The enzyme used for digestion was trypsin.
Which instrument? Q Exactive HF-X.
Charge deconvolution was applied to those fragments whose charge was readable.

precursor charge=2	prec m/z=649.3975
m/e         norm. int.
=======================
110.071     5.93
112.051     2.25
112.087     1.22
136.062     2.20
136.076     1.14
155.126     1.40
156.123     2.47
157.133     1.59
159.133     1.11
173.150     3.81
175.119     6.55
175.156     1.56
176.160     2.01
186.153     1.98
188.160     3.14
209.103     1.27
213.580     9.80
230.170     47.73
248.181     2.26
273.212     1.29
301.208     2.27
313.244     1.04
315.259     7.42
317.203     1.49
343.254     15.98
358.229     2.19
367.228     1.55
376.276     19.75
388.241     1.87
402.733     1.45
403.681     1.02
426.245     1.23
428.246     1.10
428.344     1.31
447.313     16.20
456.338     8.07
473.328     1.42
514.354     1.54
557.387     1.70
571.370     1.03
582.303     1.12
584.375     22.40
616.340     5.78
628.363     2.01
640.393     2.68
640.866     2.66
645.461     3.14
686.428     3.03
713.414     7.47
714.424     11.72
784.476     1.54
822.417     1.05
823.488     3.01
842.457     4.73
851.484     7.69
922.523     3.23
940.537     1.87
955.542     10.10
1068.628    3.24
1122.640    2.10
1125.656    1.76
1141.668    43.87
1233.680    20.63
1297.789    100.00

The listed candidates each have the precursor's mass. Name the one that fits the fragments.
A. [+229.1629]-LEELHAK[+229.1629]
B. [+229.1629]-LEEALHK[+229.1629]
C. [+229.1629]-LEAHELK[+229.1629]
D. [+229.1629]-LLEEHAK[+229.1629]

D, sequence [+229.1629]-LLEEHAK[+229.1629].

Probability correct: 99%
Interpreted peaks:
376.28 y1
447.31 y2
584.38 y3
713.41 y4
842.46 y5
955.54 y6
343.25 b1
456.34 b2
714.42 b4
851.48 b5
426.25 b5²⁺
922.52 b6
315.26 a1
428.34 a2
557.39 a3
686.43 a4
823.49 a5
640.39 precursor-H2O²⁺
1297.79 precursor
110.07 imm H
230.17 intact tag